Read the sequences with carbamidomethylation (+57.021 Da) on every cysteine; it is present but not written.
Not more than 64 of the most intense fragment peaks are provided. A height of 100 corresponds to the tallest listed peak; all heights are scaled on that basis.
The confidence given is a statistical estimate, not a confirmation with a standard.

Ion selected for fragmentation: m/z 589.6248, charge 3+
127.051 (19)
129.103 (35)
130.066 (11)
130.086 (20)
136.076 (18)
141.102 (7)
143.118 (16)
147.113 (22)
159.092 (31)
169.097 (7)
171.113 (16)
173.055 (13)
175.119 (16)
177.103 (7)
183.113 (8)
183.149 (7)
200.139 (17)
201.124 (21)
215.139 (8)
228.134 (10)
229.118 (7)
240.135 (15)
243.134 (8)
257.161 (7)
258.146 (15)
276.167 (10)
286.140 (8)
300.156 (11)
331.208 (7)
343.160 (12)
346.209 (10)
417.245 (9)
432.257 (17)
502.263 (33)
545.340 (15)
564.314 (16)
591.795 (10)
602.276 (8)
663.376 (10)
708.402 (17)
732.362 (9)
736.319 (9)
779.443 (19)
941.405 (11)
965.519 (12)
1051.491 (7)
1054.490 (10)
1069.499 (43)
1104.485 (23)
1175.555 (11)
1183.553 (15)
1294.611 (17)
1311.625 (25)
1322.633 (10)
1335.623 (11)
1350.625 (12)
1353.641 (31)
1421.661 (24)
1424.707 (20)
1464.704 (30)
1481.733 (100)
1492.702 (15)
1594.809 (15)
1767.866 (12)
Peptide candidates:
1. GDLGIEIPAAEVFAAQK plus a calcium ion in place of two protons (+37.947 Da), site not determined [probable, 90%]
Taxon: Verticillium dahliae
Observed mass: 1765.853 Da
Fragment ions:
y1-H2O	129.10
y1-NH3	130.09
PA-CO internal	141.10
LG-CO internal	143.12
y1	147.11
PA internal	169.10
LG internal	171.11
b2	173.06
DL-CO internal	201.12
DL internal	229.12
PAA internal	240.14
y2-H2O	257.16
a3	258.15
b3	286.14
AEV internal	300.16
b4	343.16
y3	346.21
y4	417.25
y5	564.31
y6	663.38
y14-H2O++	732.36
b7	736.32
b11	1104.49
y12	1311.63
a13	1322.63
b13	1350.63
b14	1421.66
y13	1424.71
y14-NH3	1464.70
y14	1481.73
b15	1492.70
y15	1594.81

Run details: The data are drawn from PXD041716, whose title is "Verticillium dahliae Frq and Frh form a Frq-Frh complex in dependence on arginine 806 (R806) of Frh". Species sampled: Verticillium dahliae JR2. Experimental condition: strain: JR2; material: mycelium; medium: simulated xylem medium; time: 2 days; extract: GFP pull-down eluate. enzyme=trypsin. Instrument used: Q Exactive HF. These are deconvoluted peaks, so an ion of higher charge, the precursor included, can appear at its 1+ m/z.